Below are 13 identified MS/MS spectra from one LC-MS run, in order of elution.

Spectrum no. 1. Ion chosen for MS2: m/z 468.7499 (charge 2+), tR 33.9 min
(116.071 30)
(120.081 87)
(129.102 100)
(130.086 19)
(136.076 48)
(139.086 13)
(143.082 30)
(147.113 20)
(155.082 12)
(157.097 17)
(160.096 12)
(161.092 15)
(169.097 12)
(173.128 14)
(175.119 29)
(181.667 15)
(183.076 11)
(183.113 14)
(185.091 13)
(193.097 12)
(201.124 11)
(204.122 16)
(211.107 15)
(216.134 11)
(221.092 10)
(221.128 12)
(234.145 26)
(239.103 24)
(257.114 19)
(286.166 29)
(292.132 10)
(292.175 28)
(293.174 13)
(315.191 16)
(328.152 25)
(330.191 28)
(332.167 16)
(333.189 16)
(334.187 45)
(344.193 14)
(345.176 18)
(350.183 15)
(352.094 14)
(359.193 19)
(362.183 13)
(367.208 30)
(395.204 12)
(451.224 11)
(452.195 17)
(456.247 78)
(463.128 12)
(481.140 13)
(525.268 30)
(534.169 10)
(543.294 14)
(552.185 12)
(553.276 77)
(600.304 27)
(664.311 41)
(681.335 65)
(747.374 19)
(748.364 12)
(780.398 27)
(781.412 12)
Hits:
1. GVVQGYSAR - 98%
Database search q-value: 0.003; Taxon: Mycobacterium tuberculosis; Precursor neutral mass: 935.485 Da; Order not shown by the fragments: G1-V2, G5-Y6, S7-A8
Marked peaks:
- 129.102: a2
- 553.276: y5
- 681.335: y6
- 136.076: Y immonium
- 664.311: y6-NH3
- 175.119: y1
- 780.398: y7
- 157.097: b2
- 333.189: y3
- 332.167: y6-H2O^2
- 139.086: b2-H2O

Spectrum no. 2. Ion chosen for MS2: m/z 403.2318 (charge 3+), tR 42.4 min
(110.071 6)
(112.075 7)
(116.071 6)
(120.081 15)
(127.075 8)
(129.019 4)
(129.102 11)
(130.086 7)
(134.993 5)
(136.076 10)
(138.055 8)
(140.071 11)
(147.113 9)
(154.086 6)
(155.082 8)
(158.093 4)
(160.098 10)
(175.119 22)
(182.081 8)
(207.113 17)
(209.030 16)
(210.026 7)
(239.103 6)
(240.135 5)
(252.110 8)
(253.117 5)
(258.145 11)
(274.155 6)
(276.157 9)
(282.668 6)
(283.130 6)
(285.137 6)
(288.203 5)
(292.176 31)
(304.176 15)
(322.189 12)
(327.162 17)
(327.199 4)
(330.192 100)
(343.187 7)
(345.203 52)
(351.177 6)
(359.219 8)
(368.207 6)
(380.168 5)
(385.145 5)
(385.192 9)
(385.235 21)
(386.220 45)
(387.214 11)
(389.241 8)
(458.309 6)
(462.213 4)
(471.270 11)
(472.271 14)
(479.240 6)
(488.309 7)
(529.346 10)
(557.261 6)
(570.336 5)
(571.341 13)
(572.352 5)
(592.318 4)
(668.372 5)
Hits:
1. VNHQLQVIEK - 90%
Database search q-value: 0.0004; Taxon: Mycobacterium tuberculosis; Precursor neutral mass: 1206.674 Da; Order not shown by the fragments: V1-H3
Marked peaks:
- 129.102: y1-H2O
- 258.145: y2-H2O
- 276.157: y2
- 147.113: y1
- 389.241: y3
- 130.086: y1-NH3
- 488.309: y4
- 351.177: b3
- 479.240: b4
- 110.071: H immonium
- 592.318: b5
- 462.213: b4-NH3

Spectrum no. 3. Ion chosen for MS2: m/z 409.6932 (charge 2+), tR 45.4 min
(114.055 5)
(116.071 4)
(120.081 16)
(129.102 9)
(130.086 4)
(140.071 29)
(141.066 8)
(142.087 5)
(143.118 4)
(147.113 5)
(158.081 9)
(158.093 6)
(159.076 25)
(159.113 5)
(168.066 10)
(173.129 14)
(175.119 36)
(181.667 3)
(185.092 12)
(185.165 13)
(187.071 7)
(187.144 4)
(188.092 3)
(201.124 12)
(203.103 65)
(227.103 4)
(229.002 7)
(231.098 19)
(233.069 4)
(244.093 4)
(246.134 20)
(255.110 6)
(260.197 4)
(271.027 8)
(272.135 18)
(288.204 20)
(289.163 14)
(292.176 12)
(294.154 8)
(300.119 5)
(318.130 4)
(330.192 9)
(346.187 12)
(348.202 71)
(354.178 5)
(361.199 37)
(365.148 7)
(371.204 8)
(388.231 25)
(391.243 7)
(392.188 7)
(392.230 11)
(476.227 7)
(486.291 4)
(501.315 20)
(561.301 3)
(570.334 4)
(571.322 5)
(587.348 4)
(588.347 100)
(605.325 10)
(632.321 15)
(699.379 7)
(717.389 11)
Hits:
1. DAGVDWR - 95%
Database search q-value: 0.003; Taxon: Mycobacterium tuberculosis; Precursor neutral mass: 817.372 Da; Order not shown by the fragments: D1-A2
Marked peaks:
- 361.199: y2
- 175.119: y1
- 159.076: a2
- 632.321: y5
- 187.071: b2
- 476.227: y3
- 158.093: y1-NH3
- 244.093: b3

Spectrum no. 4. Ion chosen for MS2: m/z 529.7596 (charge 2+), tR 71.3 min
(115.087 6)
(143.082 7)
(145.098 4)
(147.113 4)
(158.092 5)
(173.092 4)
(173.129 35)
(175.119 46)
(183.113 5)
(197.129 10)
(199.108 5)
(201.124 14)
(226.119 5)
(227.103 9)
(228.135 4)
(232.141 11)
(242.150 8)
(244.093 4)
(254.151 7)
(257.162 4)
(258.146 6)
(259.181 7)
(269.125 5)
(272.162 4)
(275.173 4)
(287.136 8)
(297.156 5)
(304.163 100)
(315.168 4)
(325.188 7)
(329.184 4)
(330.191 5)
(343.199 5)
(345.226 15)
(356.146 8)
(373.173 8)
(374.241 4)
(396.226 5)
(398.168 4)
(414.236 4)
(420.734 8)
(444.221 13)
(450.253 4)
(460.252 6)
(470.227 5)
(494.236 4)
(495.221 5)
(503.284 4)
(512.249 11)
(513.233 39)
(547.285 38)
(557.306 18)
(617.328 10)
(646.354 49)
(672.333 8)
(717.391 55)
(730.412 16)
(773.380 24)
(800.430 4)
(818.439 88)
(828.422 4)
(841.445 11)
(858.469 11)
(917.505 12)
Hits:
1. DGITDLPDGR - 99%
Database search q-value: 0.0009; Taxon: Mycobacterium tuberculosis; Precursor neutral mass: 1057.505 Da; Order not shown by the fragments: D1-I3, P7-D8
Marked peaks:
- 175.119: y1
- 773.380: y7
- 557.306: y5
- 444.221: y4
- 232.141: y2
- 672.333: y6
- 258.146: a3
- 158.092: y1-NH3
Looks chimeric with: AAVTAVSDAVR/2 at m/z 530.29, with b2 143.082, b3 242.150, b4 343.199, y3 345.226, b5 414.236, y4 460.252, y5 547.285, y6 646.354, y7 717.391, y8 818.439, y9 917.505

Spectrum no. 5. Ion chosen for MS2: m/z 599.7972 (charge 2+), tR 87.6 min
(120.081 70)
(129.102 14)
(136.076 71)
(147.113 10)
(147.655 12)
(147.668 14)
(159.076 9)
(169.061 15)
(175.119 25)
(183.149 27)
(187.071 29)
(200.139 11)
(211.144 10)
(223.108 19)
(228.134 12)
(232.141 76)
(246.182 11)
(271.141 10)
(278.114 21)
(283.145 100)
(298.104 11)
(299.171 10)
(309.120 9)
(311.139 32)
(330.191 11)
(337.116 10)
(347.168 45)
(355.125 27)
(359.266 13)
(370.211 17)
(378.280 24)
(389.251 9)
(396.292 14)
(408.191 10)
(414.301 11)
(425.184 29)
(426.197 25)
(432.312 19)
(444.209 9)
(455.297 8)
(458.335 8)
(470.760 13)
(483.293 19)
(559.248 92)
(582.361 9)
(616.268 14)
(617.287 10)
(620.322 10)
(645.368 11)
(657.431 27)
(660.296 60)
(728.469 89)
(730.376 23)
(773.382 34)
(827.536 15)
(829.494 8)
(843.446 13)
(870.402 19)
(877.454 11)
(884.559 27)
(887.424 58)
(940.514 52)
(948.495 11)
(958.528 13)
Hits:
1. SYAGTVASGVMR - 90%
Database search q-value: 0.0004; Taxon: Mycobacterium tuberculosis; Precursor neutral mass: 1197.580 Da; Order not shown by the fragments: S1-Y2, G4-V6, A7-M11
Marked peaks:
- 136.076: Y immonium
- 175.119: y1
- 223.108: a2
- 877.454: y9
- 948.495: y10
- 620.322: y6
Looks chimeric with: EGEGVAAQVLVK/2 at m/z 600.34, with y1 147.113, b2 187.071, y2 246.182, y3 359.266, y4 458.335, y6 657.431, y7 728.469, y8 827.536, y9 884.559

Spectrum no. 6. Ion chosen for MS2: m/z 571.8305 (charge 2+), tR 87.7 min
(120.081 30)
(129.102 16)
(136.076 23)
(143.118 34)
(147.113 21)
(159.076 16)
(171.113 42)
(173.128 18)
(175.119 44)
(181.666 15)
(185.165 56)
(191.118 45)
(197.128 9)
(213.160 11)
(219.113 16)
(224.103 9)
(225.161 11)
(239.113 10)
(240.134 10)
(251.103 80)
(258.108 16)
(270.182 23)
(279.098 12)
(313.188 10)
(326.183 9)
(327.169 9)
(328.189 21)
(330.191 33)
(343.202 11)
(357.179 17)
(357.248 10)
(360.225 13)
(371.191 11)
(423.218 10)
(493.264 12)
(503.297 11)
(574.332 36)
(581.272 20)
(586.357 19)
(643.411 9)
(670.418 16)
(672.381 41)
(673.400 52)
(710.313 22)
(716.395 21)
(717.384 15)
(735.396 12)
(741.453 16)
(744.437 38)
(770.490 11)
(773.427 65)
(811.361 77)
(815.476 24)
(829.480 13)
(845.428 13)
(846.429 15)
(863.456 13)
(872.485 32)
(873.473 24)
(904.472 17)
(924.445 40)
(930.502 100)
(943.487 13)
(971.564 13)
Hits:
1. VIDAAVASVAAR - 99%
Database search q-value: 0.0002; Taxon: Mycobacterium tuberculosis; Precursor neutral mass: 1141.646 Da; Order not shown by the fragments: V1-I2, S8-A11
Marked peaks:
- 930.502: y10
- 185.165: a2
- 673.400: y7
- 175.119: y1
- 744.437: y8
- 574.332: y6
- 815.476: y9
- 328.189: b3
- 357.179: internal DAAV
- 258.108: internal DAA
- 213.160: b2
- 503.297: y5
- 371.191: internal IDAA
- 313.188: internal AAVA

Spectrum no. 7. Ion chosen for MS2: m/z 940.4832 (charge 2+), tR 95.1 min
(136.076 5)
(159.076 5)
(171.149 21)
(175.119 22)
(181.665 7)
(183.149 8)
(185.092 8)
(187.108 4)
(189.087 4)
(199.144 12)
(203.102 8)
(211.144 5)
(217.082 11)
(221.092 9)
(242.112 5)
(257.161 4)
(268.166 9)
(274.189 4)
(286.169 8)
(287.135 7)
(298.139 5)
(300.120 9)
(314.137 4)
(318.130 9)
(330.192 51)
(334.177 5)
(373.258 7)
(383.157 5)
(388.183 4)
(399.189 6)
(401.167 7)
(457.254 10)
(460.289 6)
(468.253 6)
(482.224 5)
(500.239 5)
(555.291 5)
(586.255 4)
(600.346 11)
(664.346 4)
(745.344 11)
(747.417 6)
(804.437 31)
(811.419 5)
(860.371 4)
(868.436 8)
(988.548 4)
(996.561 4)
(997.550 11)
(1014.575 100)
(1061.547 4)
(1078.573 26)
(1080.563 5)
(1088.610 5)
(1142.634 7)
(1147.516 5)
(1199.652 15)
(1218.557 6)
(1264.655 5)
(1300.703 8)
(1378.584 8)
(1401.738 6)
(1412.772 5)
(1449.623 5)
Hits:
1. VVSETTGQPIGFGM[+15.9949]SVVR - 99%
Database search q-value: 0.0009; Taxon: Mycobacterium tuberculosis; Precursor neutral mass: 1878.952 Da; Order not shown by the fragments: S3-Q8, P9-I10, G13-M14
Marked peaks:
- 1014.575: y10-CH4SO
- 804.437: y8-CH4SO
- 1078.573: y10
- 175.119: y1
- 171.149: a2
- 1199.652: y12-CH4SO
- 199.144: b2
- 600.346: y6-CH4SO
- 300.120: internal SET-H2O
- 268.166: b3-H2O
- 318.130: internal SET
- 1300.703: y13-CH4SO
- 868.436: y8
- 373.258: y3
- 1142.634: y11-CH4SO
- 287.135: internal TGQ
- 747.417: y7-CH4SO
- 460.289: y4
- 811.419: y7
- 257.161: y2-NH3
- 1061.547: y10-NH3
- 388.183: internal TTGQ
- 274.189: y2
- 664.346: y6
Looks chimeric with: YGLVAC[+57.0215]ASSLDQGGPC[+57.0215]AR/2 at m/z 941.43, with b2 221.092, b3 334.177, y7 745.344, y8 860.371, y11 1147.516, y12 1218.557, y13 1378.584, y14 1449.623

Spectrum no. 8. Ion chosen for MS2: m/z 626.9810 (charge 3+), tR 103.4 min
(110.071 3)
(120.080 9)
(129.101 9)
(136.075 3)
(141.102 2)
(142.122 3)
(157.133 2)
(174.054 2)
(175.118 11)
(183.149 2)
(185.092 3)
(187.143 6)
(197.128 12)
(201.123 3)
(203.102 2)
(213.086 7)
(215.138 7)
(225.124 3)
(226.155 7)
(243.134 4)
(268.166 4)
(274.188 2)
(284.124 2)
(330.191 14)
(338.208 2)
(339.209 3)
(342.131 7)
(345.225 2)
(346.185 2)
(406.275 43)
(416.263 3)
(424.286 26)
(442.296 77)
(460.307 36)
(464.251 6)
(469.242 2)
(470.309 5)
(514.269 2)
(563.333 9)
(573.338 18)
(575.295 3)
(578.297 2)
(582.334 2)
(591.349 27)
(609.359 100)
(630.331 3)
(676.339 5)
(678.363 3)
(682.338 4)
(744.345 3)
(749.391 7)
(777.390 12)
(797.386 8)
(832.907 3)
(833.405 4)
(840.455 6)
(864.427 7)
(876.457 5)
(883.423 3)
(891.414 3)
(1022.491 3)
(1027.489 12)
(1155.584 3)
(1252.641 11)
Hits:
1. ITAPDEPKYDADFAAVR - 99%
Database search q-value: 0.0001; Precursor neutral mass: 1877.921 Da; Order not shown by the fragments: P4-E6
Marked peaks:
- 197.128: b2-H2O
- 1027.489: y9
- 1252.641: y11
- 175.118: y1
- 120.080: F immonium
- 563.333: y5
- 797.386: y14^2
- 864.427: y8
- 215.138: b2
- 749.391: y7
- 342.131: internal PDE
- 187.143: a2
- 833.405: y15^2 M+1
- 682.338: y12-H2O^2
- 268.166: b3-H2O
- 136.075: Y immonium
- 832.907: y15^2
- 416.263: y4
- 1155.584: y10
- 678.363: y6
- 883.423: y16^2
- 274.188: y2
- 578.297: y10^2
- 284.124: internal APD
- 345.225: y3

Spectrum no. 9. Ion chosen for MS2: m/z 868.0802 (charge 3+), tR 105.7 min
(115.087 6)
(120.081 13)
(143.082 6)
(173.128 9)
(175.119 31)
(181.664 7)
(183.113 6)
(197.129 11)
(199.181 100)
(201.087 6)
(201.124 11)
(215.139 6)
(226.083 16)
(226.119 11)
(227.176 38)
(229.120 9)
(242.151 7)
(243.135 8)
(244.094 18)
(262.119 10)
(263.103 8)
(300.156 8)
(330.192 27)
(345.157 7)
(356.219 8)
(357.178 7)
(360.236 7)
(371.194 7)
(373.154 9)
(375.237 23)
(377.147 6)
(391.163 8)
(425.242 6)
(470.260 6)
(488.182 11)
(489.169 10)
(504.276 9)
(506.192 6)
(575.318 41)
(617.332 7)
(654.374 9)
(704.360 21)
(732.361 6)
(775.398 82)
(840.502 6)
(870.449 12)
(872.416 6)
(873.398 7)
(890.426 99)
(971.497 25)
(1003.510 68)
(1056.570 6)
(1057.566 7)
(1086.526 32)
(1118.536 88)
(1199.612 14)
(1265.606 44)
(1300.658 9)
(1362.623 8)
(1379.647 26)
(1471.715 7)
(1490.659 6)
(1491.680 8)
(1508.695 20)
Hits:
1. AAVEAATVTDSDGNTIDTSEFFGKR - 99%
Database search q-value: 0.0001; Taxon: Mycobacterium tuberculosis; Precursor neutral mass: 2601.219 Da; Order not shown by the fragments: A5-D12, G13-N14, S19-E20, G23-K24
Marked peaks:
- 1086.526: y9
- 175.119: y1
- 971.497: y8
- 1199.612: y10
- 120.081: F immonium
- 870.449: y7
- 1300.658: y11
- 654.374: y5
- 242.151: b3
- 371.194: b4
- 1471.715: y13
- 360.236: y3
- 115.087: a2
- 143.082: b2
Looks chimeric with: LIENFDIDAEAESLR/2 at m/z 867.93, with b2 227.176, b3 356.219, y3 375.237, b4 470.260, y4 504.276, y5 575.318, b5 617.332, y6 704.360, b6 732.361, y7 775.398, y8 890.426, y9 1003.510, y10 1118.536, y11 1265.606, y12 1379.647, y13 1508.695

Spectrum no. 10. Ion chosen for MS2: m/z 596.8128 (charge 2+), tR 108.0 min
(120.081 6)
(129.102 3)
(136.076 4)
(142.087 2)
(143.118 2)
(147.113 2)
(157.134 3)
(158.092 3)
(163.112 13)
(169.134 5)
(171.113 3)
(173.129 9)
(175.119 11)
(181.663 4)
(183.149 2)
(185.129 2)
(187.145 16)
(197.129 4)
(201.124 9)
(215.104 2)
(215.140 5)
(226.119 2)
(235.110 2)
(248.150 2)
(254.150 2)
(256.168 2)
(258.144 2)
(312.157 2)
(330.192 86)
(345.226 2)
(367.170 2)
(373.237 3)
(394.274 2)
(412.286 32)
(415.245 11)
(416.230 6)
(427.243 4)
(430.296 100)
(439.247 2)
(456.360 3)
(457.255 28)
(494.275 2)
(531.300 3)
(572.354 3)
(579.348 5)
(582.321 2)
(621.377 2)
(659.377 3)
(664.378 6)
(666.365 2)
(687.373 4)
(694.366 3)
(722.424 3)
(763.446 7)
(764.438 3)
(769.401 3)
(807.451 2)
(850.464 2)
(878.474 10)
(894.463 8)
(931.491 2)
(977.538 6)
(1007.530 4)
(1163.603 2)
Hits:
1. NAEALYWIGR - 90%
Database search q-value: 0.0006; Taxon: Mycobacterium tuberculosis; Precursor neutral mass: 1191.611 Da; Order not shown by the fragments: N1-A2, I8-G9
Marked peaks:
- 175.119: y1
- 878.474: y7
- 136.076: Y immonium
- 1007.530: y8
- 158.092: a2
- 694.366: y5
- 531.300: y4
- 345.226: y3
- 807.451: y6

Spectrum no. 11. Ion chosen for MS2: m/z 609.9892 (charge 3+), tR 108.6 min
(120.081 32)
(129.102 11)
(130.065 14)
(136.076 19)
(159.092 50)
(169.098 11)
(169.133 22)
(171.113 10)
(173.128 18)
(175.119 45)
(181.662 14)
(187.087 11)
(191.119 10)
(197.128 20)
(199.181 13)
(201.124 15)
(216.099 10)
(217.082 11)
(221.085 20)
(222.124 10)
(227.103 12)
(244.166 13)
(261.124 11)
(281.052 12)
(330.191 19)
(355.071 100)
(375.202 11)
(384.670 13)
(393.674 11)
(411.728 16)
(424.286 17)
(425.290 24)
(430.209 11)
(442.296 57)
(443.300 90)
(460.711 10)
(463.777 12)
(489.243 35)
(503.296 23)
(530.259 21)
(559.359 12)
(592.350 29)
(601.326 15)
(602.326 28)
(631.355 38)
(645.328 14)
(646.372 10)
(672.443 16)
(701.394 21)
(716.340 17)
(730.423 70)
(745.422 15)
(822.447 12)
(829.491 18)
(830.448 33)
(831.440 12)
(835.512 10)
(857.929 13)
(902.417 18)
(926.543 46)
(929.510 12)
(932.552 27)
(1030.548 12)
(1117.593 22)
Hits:
1. SPFGQGAAWPVVQTVQR - 99%
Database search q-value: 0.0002; Taxon: Mycobacterium tuberculosis; Precursor neutral mass: 1826.946 Da; Order not shown by the fragments: S1-P2, F3-A8, T14-Q16
Marked peaks:
- 730.423: y6
- 159.092: W immonium
- 926.543: y8
- 175.119: y1
- 631.355: y5
- 120.081: F immonium
- 503.296: y4
- 902.417: b9
- 829.491: y7
- 716.340: b8
- 463.777: y8^2
- 822.447: y15^2
- 430.209: internal PFGQ

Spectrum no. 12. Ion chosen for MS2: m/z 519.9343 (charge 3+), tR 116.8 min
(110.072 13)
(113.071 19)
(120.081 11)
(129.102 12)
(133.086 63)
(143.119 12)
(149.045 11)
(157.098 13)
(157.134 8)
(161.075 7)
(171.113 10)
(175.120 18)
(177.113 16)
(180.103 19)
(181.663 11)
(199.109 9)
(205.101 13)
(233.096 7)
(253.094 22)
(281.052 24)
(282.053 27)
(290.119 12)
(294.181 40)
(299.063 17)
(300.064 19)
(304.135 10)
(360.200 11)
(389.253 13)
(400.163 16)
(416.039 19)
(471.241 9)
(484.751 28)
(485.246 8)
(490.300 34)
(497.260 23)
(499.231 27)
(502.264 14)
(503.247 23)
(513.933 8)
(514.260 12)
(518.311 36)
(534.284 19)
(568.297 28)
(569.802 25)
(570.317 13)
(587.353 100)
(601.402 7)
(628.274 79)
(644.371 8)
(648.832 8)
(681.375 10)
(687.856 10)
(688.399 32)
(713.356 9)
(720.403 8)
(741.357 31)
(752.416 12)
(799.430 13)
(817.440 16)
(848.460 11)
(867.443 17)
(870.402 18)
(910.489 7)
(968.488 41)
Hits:
1. HDFVEIETPTITR - 99%
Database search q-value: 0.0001; Taxon: Mycobacterium tuberculosis; Precursor neutral mass: 1556.781 Da; Order not shown by the fragments: H1-D2, I11-T12
Marked peaks:
- 587.353: y5
- 628.274: b5
- 294.181: y5^2
- 490.300: y4
- 688.399: y6
- 741.357: b6
- 499.231: b4
- 253.094: b2
- 870.402: b7
- 175.120: y1
- 817.440: y7
- 400.163: b3
- 799.430: y7-H2O
- 110.072: H immonium
- 389.253: y3
- 514.260: precursor-NH3^3
- 120.081: F immonium
- 171.113: internal TP-CO
- 199.109: internal TP
- 513.933: precursor-H2O^3

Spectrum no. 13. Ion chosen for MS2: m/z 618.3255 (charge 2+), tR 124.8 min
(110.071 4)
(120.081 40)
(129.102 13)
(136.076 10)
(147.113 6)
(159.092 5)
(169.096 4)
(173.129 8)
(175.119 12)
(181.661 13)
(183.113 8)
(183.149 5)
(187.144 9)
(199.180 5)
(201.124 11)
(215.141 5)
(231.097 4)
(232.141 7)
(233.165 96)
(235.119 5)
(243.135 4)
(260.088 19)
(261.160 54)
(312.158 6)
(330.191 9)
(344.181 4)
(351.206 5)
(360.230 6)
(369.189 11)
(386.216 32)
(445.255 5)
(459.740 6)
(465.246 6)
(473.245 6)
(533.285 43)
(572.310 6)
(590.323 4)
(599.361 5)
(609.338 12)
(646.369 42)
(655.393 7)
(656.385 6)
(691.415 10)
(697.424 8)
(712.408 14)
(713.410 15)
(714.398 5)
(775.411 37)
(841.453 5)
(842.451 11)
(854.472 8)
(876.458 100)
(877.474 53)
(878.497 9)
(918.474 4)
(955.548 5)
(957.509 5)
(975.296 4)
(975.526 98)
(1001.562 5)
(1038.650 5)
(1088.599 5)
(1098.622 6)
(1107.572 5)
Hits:
1. SGDVWLLNGFK - 90%
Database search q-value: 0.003; Taxon: Mycobacterium tuberculosis; Precursor neutral mass: 1234.636 Da; Order not shown by the fragments: S1-D3, V4-W5, G9-F10
Marked peaks:
- 120.081: F immonium
- 260.088: b3
- 129.102: y1-H2O
- 691.415: y6
- 465.246: y4
- 147.113: y1
- 159.092: W immonium
- 351.206: y3
Looks chimeric with: FIVTEIFPGGR/2 at m/z 618.34, with y1 175.119, y2 232.141, b2 261.160, b3 360.230, y4 386.216, y5 533.285, b5 590.323, y6 646.369, y7 775.411, y8 876.458, y9 975.526

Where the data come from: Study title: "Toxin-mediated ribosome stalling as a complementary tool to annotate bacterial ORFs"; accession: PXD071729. Sampled organism(s): Mycobacterium tuberculosis H37Rv. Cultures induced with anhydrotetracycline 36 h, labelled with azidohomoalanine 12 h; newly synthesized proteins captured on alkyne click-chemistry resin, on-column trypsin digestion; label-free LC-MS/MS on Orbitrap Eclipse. The protease used was trypsin. Measured on Orbitrap Eclipse.